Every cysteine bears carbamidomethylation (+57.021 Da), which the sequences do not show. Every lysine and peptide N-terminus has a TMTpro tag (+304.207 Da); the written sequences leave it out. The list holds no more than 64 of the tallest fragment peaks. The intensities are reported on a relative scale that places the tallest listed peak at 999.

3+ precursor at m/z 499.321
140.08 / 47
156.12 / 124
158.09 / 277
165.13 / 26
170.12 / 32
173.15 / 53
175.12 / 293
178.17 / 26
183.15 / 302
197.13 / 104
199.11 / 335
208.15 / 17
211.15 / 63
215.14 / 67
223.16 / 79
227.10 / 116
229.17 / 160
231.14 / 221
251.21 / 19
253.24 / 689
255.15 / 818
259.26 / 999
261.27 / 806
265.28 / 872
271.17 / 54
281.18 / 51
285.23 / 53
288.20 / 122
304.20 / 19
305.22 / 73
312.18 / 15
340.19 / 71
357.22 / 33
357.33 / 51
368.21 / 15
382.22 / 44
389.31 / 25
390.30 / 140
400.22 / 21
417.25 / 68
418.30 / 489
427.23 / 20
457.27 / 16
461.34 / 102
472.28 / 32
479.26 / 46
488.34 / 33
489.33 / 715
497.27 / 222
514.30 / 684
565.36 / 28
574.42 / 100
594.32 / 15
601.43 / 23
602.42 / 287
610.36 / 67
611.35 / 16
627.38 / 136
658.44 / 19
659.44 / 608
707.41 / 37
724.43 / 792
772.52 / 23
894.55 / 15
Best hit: LALGIPLPELR
Conf.: 0.99
Could also be: -
Mods: only the fixed ones | Share of listed intensity explained: 51% | Backbone bonds with an ion: 10 of 10 | Neutral mass: 1494.941 Da
Peaks accounted for: y1-NH3 at 158.09, y1 at 175.12, int. IP-CO at 183.15, int. PE-CO at 199.11, int. IP at 211.15, int. PE at 227.10, y2-NH3 at 271.17, y2 at 288.20, int. LPE at 340.19, a1 at 390.30, y3-NH3 at 400.22, y3 at 417.25, b1 at 418.30, a2 at 461.34, b2 at 489.33, y4-NH3 at 497.27, y4 at 514.30, a3 at 574.42, b3 at 602.42, y5-NH3 at 610.36, y5 at 627.38, b4 at 659.44, y6-NH3 at 707.41, y6 at 724.43, b5 at 772.52, y8 at 894.55

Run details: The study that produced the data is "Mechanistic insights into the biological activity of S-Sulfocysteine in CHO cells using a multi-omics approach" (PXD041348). Species sampled: Cricetulus griseus. Recorded for this sample: run type: fraction series; strain: CHO-K1 GS; material: cells; extract: tryptic peptides, high pH reversed-phase fraction; fraction: fraction 4. Proteolytic enzyme: trypsin. Instrument of acquisition: timsTOF Pro.